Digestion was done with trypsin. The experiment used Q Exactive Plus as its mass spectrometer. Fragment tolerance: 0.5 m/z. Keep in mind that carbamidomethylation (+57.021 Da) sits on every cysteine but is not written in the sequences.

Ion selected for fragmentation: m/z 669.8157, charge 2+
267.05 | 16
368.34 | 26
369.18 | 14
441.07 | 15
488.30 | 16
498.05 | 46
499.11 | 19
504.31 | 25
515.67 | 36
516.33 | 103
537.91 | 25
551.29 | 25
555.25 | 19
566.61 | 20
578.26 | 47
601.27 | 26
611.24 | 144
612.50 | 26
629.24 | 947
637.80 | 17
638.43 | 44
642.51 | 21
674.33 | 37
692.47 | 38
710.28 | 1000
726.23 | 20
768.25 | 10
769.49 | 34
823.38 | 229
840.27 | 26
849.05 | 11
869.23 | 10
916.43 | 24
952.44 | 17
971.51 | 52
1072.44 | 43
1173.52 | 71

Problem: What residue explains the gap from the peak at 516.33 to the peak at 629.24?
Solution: Gap 112.91: leucine or isoleucine (L/I), residue mass 113.08.

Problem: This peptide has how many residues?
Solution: It has 12 residues.

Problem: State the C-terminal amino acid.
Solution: Phenylalanine (F).

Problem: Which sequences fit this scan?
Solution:
1. ESGLEIPNMTTF (confident)

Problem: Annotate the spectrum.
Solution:
y6: 710.28
b6: 629.24
y7: 823.38
b6-18: 611.24
b5: 516.33
b11: 1173.52
b9: 971.51
b5-18: 498.05
b10: 1072.44
a6: 601.27
b8: 840.27
y3: 368.34

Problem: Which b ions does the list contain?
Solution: b5, b6, b8, b9, b10 and b11.

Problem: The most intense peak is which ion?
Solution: The peak at m/z 710.28 is y6: the last 6 residues (PNMTTF), charge 1+.